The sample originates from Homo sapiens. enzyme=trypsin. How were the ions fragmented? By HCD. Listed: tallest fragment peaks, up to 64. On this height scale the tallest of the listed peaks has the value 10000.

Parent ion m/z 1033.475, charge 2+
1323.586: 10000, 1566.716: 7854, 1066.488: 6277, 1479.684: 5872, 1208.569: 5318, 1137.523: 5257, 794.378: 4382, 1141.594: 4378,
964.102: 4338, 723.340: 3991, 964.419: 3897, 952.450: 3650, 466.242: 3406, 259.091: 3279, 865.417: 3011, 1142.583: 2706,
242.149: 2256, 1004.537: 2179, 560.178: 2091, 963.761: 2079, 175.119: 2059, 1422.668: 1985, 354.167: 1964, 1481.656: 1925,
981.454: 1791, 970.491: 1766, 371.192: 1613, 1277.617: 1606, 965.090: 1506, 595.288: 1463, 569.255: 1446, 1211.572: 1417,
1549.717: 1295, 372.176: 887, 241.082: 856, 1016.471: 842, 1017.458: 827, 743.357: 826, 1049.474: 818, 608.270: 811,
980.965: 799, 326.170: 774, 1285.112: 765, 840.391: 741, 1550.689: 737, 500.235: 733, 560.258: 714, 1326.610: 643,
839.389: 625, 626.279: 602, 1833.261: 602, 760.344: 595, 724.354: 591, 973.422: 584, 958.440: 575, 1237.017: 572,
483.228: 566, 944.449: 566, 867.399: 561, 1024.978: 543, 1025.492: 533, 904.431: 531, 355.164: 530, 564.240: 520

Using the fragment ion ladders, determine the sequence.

At charge 2+, a precursor m/z of 1033.475 gives a neutral mass of 2064.935 Da.

y-ion ladder, read starting at the C-terminus, from H2O plus a proton (19.018):
y1 175.119: +156.101 = R
y3 466.242: +291.123 = possibly Q + Y (order not shown)
y4 595.288: +129.046 = perhaps E
y5 723.340: +128.052 = Q
y6 794.378: +71.038 = A
y7 865.417: +71.039 = A
y8 952.450: +87.033 = S
y9 1066.488: +114.038 = N
y10 1137.523: +71.035 = A
y11 1208.569: +71.046 = A
y12 1323.586: +115.017 = D
y13 1422.668: +99.082 = V
y14 1479.684: +57.016 = G
y15 1566.716: +87.032 = S
Difference between MH+ and the last y ion: 499.23 = unidentified residues

b fragments, read from the N-terminus, starting with one proton (1.007):
b2 259.091: +258.084 = perhaps E + E
b3 372.176: +113.085 = L/I
b4 500.235: +128.059 = Q
b(n) 743.357: +243.122 = possibly D + K, or R + S (order not shown)

These singly charged ions give only part of the sequence: [258.084 Da]LQSGVDAANSAAQ[129.046 Da][291.123 Da]R. L = Leu or Ile.

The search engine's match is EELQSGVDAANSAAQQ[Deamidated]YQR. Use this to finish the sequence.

The gap of 258.084 is EE, calculated 258.085.
The gap of 129.046 is Q[Deamidated], calculated 129.043.
The gap of 291.123 is YQ, calculated 291.122.
The peptide's calculated mass is 2064.935 Da.

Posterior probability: 95%
Peak labels: 175.119: y1; 241.082: b2-H2O; 242.149: int(LQ); 259.091: b2; 354.167: b3-H2O; 371.192: int(ELQ); 372.176: b3; 466.242: y3; 500.235: b4; 560.258: y10-H2O 2+; 569.255: b5-H2O; 595.288: y4; 626.279: b6-H2O; 723.340: y5; 743.357: b7; 794.378: y6; 865.417: y7; 904.431: y17 2+; 952.450: y8; 1049.474: y9-NH3; 1066.488: y9; 1137.523: y10; 1208.569: y11; 1323.586: y12; 1422.668: y13; 1479.684: y14; 1566.716: y15